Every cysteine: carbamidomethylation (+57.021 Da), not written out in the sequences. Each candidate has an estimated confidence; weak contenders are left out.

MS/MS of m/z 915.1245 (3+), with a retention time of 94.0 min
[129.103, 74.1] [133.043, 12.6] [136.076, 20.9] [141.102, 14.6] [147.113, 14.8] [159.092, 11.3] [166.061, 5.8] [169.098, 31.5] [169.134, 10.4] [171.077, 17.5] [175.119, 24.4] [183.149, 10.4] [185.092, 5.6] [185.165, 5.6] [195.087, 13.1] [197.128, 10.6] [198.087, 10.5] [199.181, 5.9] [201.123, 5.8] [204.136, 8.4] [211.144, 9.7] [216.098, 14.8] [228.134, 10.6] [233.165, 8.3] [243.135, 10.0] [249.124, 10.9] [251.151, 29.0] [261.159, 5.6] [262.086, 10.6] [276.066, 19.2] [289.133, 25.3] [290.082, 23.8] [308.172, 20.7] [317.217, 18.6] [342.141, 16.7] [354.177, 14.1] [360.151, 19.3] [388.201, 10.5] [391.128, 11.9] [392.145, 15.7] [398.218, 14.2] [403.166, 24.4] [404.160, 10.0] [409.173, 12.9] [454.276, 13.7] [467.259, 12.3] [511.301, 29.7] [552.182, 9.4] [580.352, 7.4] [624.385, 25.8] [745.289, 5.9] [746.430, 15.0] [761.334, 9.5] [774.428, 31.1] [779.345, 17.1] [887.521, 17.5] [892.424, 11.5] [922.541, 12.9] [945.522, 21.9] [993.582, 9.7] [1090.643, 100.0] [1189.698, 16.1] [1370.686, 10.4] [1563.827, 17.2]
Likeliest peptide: GSNTCELIFEDCKVPAANILGHLGK
Chance of being right: 0.90
PTMs: only the fixed ones; Molecular formula: C118H191N33O38S2; Monoisotopic mass: 2742.3469 Da; Error: +1.7 ppm; Bond coverage: 11 of 24; From protein: Isovaleryl-CoA dehydrogenase, mitochondrial (IVD, A0ABI7Y7Z3); Residues: 253-277; Protein's organism: Felis catus; Observed mass: 2742.352 Da
Peak assignments:
[129.103, 74.1] [y1-H2O] [133.043, 12.6] [C(cam) immonium] [136.076, 20.9] [n/a] [141.102, 14.6] [n/a] [147.113, 14.8] [y1] [159.092, 11.3] [n/a] [166.061, 5.8] [n/a] [169.098, 31.5] [n/a] [169.134, 10.4] [n/a] [171.077, 17.5] [n/a] [175.119, 24.4] [n/a] [183.149, 10.4] [n/a] [185.092, 5.6] [n/a] [185.165, 5.6] [n/a] [195.087, 13.1] [n/a] [197.128, 10.6] [n/a] [198.087, 10.5] [n/a] [199.181, 5.9] [n/a] [201.123, 5.8] [n/a] [204.136, 8.4] [y2] [211.144, 9.7] [n/a] [216.098, 14.8] [n/a] [228.134, 10.6] [n/a] [233.165, 8.3] [n/a] [243.135, 10.0] [n/a] [249.124, 10.9] [n/a] [251.151, 29.0] [n/a] [261.159, 5.6] [n/a] [262.086, 10.6] [n/a] [276.066, 19.2] [n/a] [289.133, 25.3] [n/a] [290.082, 23.8] [n/a] [308.172, 20.7] [internal-LGH] [317.217, 18.6] [y3] [342.141, 16.7] [b4-H2O] [354.177, 14.1] [internal-PAAN] [360.151, 19.3] [b4] [388.201, 10.5] [internal-CKV] [391.128, 11.9] [internal-TCE] [392.145, 15.7] [internal-FED] [398.218, 14.2] [n/a] [403.166, 24.4] [internal-CEL] [404.160, 10.0] [internal-DCK] [409.173, 12.9] [n/a] [454.276, 13.7] [y4] [467.259, 12.3] [internal-PAANI] [511.301, 29.7] [y5] [552.182, 9.4] [n/a] [580.352, 7.4] [n/a] [624.385, 25.8] [y6] [745.289, 5.9] [b7-NH3] [746.430, 15.0] [n/a] [761.334, 9.5] [n/a] [774.428, 31.1] [n/a] [779.345, 17.1] [n/a] [887.521, 17.5] [n/a] [892.424, 11.5] [n/a] [922.541, 12.9] [y9] [945.522, 21.9] [n/a] [993.582, 9.7] [y10] [1090.643, 100.0] [y11] [1189.698, 16.1] [y12] [1370.686, 10.4] [n/a] [1563.827, 17.2] [n/a]

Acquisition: The sample was prepared from Felis catus. The sample: material: brain tissue; health: healthy. The enzyme used for digestion was trypsin. Note that the data were acquired on Q Exactive HF with HCD fragmentation.